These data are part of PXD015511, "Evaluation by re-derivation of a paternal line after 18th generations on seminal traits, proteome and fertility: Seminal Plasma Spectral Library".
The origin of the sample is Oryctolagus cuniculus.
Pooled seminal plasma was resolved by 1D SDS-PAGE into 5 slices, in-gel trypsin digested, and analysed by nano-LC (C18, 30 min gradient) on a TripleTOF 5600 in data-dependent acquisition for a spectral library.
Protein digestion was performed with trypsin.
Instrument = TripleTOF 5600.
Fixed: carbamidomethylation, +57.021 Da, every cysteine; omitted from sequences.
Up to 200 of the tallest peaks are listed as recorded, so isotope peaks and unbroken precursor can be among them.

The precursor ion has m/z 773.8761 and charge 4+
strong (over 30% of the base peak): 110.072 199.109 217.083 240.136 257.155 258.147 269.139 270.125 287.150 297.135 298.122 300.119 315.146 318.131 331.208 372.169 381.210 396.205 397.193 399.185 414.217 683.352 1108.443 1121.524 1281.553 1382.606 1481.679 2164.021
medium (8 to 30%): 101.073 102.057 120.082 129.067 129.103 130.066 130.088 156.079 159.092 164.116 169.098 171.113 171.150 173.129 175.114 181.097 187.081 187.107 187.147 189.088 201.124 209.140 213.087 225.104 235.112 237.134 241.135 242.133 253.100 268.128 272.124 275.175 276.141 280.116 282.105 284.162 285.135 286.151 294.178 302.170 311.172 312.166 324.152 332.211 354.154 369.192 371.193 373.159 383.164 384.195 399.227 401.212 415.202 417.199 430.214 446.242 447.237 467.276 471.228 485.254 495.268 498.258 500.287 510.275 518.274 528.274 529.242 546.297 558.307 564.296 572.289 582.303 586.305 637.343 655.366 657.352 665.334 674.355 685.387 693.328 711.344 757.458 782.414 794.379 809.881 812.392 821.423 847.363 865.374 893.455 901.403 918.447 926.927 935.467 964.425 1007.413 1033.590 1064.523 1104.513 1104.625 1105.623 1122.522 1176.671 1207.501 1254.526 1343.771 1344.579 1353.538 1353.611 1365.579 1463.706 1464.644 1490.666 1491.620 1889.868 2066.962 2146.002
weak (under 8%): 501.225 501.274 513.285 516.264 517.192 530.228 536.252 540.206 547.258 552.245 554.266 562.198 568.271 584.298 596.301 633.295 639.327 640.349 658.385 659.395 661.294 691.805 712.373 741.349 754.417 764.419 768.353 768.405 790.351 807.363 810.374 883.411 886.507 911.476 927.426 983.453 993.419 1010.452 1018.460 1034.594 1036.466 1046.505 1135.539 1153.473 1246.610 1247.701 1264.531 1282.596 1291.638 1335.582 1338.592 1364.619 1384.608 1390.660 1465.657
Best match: QWVVSETVPTISFHVTCGENFRQDQK
Confidence in the match: probable
Error: -2.2 ppm; Matched intensity: 42%; Bond coverage: 18 of 25; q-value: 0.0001; Source protein: TRPM8 channel-associated factor 3 (LOC100358868, G1SF28); Neutral mass: 3091.475 Da
Peak assignments:
- immonium H, 110.072
- immonium F, 120.082
- y1-18, 129.103
- y1-17, 130.088
- immonium W, 159.092
- y2-17, 258.147
- y2, 275.175
- int TIS-18, 284.162
- a2, 287.150
- b2-18, 297.135
- b2-17, 298.122
- int SET-18, 300.119
- int TIS, 302.170
- b2, 315.146
- int SET, 318.131
- int SFH-18, 354.154
- int SFH, 372.169
- b3-18, 396.205
- b3-17, 397.193
- b3, 414.217
- int VSET, 417.199
- int ISFH, 485.254
- b4-18, 495.268
- y4-17, 501.225
- b4, 513.285
- int ENFR, 547.258
- b5-18, 582.303
- y5, 674.355
- int PTISFH, 683.352
- y11^2, 691.805
- b6-18, 711.344
- y12^2, 741.349
- y13^2, 809.881
- b7-18, 812.392
- y6, 821.423
- y14^2, 883.411
- b8-18, 911.476
- y7-17, 918.447
- y15^2, 926.927
- y15^2 13C, 927.426
- y7, 935.467
- y16^2, 983.453
- y8-18, 1046.505
- y8, 1064.523
- y9-17, 1104.513
- y9, 1121.524
- y9 13C, 1122.522
- y10-17, 1264.531
- y10, 1281.553
- y11-18, 1364.619
- y11-17, 1365.579
- y11, 1382.606
- y12-17, 1464.644
- y12-17 13C, 1465.657
- y12, 1481.679
- y17, 2066.962
- y18-18, 2146.002
- y18, 2164.021